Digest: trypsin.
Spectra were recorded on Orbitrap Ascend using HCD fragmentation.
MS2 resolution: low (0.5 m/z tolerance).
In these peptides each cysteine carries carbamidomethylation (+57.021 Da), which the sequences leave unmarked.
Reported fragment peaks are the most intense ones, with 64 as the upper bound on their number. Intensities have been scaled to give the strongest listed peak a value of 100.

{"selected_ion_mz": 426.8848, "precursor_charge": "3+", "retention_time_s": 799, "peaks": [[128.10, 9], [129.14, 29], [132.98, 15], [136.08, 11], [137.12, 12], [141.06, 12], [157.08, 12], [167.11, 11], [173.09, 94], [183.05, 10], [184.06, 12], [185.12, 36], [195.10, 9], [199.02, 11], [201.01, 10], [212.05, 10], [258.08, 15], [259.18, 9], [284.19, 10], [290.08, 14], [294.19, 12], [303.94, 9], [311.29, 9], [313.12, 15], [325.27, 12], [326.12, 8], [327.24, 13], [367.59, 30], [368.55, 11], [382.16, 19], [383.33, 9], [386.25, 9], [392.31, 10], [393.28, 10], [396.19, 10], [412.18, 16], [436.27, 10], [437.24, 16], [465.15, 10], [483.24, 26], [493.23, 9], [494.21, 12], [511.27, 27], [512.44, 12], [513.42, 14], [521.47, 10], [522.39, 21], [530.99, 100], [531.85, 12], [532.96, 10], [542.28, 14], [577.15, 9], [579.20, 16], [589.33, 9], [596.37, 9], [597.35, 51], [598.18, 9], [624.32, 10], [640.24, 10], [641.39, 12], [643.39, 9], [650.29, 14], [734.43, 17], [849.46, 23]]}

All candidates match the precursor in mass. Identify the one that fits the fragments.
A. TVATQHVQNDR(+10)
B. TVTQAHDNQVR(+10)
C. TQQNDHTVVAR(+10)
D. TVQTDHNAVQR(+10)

Answer: D

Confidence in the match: 0.99
Assigned peaks: y9-H2O++ 530.99; a2 173.09; y5 597.35; y1 185.12; y4 483.24; y7 849.46; y6 734.43; y3 or b4-H2O 412.18; y2 313.12; y1-H2O 167.11; y10++ 589.33; y5 M+1 598.18